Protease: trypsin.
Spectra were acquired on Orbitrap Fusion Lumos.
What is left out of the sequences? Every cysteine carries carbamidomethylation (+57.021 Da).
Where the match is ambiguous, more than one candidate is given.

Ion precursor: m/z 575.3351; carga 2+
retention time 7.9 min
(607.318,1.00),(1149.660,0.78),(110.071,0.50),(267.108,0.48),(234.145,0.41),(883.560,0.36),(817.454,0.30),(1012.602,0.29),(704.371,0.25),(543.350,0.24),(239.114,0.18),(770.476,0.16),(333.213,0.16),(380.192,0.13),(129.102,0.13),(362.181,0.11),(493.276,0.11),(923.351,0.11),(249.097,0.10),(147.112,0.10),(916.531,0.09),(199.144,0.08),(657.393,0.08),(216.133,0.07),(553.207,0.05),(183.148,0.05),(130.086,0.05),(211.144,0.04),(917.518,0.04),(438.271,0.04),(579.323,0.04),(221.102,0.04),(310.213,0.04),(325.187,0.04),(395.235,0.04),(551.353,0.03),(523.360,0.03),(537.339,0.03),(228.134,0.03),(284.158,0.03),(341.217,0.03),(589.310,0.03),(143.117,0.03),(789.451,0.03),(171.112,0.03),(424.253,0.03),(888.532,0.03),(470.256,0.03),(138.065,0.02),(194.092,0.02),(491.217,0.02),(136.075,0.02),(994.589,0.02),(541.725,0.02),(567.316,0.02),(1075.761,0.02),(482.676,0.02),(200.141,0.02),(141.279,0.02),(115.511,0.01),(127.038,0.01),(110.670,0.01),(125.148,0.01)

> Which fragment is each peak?
147.112 (y1), 234.145 (y2), 333.213 (y3), 543.350 (y5), 657.393 (y6), 770.476 (y7), 883.560 (y8), 1012.602 (y9), 267.108 (b2), 380.192 (b3), 493.276 (b4), 607.318 (b5), 704.371 (b6), 817.454 (b7), 916.531 (b8), 129.102 (y1-H2O), 130.086 (y1-NH3), 216.133 (y2-H2O), 994.589 (y9-H2O), 249.097 (b2-H2O), 362.181 (b3-H2O), 589.310 (b5-H2O), 239.114 (a2), 579.323 (a5), 888.532 (a8), 1149.660 (prec), 183.148 (internal PL-CO), 211.144 (internal PL), 228.134 (internal LN), 310.213 (internal PLV), 325.187 (internal LNP), 341.217 (internal ILN), 424.253 (internal NPLV), 438.271 (internal ILNP), 110.071 (Imm-H)

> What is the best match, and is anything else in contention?
HEILNPLVSK
P(correct): 99%
Other possibilities: none

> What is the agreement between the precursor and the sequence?
We calculate m/z 575.3350, so the error is +0.3 ppm.

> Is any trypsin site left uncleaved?
No.

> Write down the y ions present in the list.
y1, y2, y3, y5, y6, y7, y8 and y9.